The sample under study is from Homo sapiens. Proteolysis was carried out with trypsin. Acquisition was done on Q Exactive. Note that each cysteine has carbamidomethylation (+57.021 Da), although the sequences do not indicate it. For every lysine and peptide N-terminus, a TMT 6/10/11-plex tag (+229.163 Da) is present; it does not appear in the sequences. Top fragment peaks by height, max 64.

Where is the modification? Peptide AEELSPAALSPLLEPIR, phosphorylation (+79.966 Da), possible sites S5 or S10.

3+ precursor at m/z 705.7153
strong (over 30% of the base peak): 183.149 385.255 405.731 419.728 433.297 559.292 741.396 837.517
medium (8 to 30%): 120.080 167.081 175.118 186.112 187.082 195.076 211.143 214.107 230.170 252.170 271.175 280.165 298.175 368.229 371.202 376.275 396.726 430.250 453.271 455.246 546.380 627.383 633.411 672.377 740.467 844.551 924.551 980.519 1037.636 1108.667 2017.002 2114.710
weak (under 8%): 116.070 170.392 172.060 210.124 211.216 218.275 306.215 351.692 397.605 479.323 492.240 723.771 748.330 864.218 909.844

Answer: S5 (AEELS(ph)PAALSPLLEPIR). With the modification on S5 there is a fit to y8 at 924.551, y9 at 1037.636 and y10 at 1108.667; with it on S10 there is not.

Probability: 0.99
Matched peaks: 175.118 -> y1, 230.170 -> cleaved tag, 271.175 -> y2-17, 280.165 -> int LSP-18, 298.175 -> int LSP, 368.229 -> y3-17, 385.255 -> y3, 430.250 -> b2, 453.271 -> int PLLE, 559.292 -> b3, 627.383 -> y5, 672.377 -> b4, 740.467 -> y6, 741.396 -> b5-98, 837.517 -> y7, 924.551 -> y8, 980.519 -> b8-98, 1037.636 -> y9, 1108.667 -> y10